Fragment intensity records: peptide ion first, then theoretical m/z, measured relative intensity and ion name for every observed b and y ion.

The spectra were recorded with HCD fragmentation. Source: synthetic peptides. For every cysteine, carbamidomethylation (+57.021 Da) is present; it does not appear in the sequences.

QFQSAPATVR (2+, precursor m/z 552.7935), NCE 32
175.119 59 y1
272.166 22 y5^2
274.187 7 y2
276.134 19 b2
307.685 8 y6^2
351.201 1 y7^2
375.235 7 y3
404.193 11 b3
415.230 1 y8^2
446.272 4 y4
543.325 100 y5
562.262 4 b5
614.362 26 y6
701.394 76 y7
730.352 5 b7
829.453 53 y8
976.521 6 y9

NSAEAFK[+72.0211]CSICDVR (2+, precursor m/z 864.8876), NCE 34
175.119 62 y1
202.082 46 b2
273.119 32 b3
274.187 100 y2
389.214 7 y3
402.162 20 b4
473.199 7 b5
620.267 4 b6

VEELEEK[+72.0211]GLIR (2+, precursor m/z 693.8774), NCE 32
175.119 34 y1
229.118 100 b2
288.203 19 y2
329.716 2 y5^2
358.161 51 b3
394.237 2 y6^2
401.287 8 y3
458.309 50 y4
458.759 1 y7^2
471.245 8 b4
515.301 4 y8^2
579.822 1 y9^2
600.288 3 b5
644.343 1 y10^2
658.425 38 y5
729.330 1 b6
787.467 51 y6
916.510 85 y7
929.446 1 b7
986.468 1 b8
1029.594 41 y8
1099.552 1 b9
1158.636 57 y9
1287.679 11 y10

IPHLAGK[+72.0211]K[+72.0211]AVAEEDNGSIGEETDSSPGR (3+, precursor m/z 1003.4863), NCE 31
175.119 10 y1
232.140 4 y2
252.132 1 y5^2
329.193 36 y3
348.203 4 b3
416.225 15 y4
424.691 1 y8^2
461.287 2 b4
495.293 11 b8^2
503.257 20 y5
530.811 9 b9^2
532.324 4 b5
574.265 3 y11^2
580.345 10 b10^2
589.346 2 b6
615.864 5 b11^2
617.781 1 y12^2
618.284 11 y6
680.385 4 b12^2
719.332 25 y7
744.906 4 b13^2
789.462 4 b7
802.420 4 b14^2
848.374 24 y8
859.441 1 b15^2
977.417 9 y9
989.578 19 b8
1010.440 1 y20^2
1034.438 100 y10
1060.615 15 b9
1145.563 1 b21^2
1147.523 17 y11
1159.683 18 b10
1210.557 1 y22^2
1230.720 9 b11
1234.555 5 y12
1274.586 1 y24^2
1291.576 8 y13
1359.763 9 b12
1488.806 1 b13
1649.688 1 y16